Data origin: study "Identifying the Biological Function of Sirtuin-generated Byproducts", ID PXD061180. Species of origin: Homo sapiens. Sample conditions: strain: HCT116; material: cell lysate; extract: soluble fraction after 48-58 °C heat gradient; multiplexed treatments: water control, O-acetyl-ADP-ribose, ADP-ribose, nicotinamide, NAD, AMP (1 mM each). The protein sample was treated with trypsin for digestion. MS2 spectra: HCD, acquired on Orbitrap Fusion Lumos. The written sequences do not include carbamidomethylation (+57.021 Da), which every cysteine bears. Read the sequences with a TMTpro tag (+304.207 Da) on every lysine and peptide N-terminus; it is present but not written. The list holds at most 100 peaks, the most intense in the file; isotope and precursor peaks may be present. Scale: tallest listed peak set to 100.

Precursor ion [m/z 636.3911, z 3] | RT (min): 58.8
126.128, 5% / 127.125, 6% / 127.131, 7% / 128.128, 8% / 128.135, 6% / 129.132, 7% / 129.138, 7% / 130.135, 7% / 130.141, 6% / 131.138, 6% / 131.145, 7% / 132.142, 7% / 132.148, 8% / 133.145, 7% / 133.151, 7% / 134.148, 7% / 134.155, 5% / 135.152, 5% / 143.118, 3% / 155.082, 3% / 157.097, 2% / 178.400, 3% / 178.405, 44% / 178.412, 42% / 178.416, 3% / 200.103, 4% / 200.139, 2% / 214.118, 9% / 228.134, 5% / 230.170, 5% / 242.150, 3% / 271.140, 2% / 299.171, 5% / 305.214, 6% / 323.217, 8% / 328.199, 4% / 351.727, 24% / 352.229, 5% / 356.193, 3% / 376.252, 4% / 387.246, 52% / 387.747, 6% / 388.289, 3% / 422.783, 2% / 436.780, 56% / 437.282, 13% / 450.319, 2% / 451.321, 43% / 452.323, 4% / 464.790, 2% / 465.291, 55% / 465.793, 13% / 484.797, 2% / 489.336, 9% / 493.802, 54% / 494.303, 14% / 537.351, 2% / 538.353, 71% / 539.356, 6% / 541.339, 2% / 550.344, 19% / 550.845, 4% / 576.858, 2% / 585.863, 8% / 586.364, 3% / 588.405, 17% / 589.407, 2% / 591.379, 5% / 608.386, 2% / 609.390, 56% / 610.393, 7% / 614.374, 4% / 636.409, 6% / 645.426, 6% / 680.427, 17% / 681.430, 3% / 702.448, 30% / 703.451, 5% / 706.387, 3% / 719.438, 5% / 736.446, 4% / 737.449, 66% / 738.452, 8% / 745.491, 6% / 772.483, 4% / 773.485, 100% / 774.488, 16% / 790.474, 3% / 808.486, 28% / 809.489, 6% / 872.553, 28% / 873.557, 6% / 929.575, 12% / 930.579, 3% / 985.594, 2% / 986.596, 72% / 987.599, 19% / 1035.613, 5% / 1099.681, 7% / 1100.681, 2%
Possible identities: {"ALVGGAVGGLAGAASK": "firm"}
PTMs: only the fixed ones | Elemental formula: C72[13C]14H149N19[15N]4O24 | Matched intensity: 63% | Bonds covered: 15 of 15 | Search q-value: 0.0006 | Protein: Intermembrane lipid transfer protein VPS13A (VPS13A, Q96RL7) | Residues: 2908-2923 | Organism: Homo sapiens | Measured neutral mass: 1906.151 Da | Order taken from the database: none
Fragment ions: 773.485: b6+, 986.596: b9+, 538.353: y2+, 737.449: y5+, 609.390: y3+, 451.321: y1+, 702.448: b5+, 808.486: y6+, 872.553: b7+, 987.599: b9+ isotope, 588.405: b3+, 680.427: y4+, 774.488: b6+ isotope, 929.575: b8+, 489.336: b2+, 214.118: VGG internal, 738.452: y5+ isotope, 128.128: reporter, 132.148: reporter, 1099.681: b10+, 132.142: reporter, 134.148: reporter, 127.131: reporter, 130.135: reporter, 133.145: reporter, 131.145: reporter, 129.138: reporter, 129.132: reporter, 133.151: reporter, 610.393: y3+ isotope, 539.356: y2+ isotope, 873.557: b7+ isotope, 745.491: a6+, 645.426: b4+, 131.138: reporter, 127.125: reporter, 130.141: reporter, 305.214: intact tag, 128.135: reporter, 809.489: y6+ isotope, 1035.613: y9+, 135.152: reporter, 126.128: reporter, 703.451: b5+ isotope, 134.155: reporter, 228.134: GAV internal, 719.438: y5-H2O+, 299.171: GGLA internal, 591.379: y3-H2O+, 452.323: y1+ isotope, 200.103: AGA internal, 376.252: b1+, 242.150: GLA internal, 790.474: y6-H2O+, 681.430: y4+ isotope, 930.579: b8+ isotope, 589.407: b3+ isotope, 1100.681: b10+ isotope, 271.140: AGAA internal, 157.097: VG internal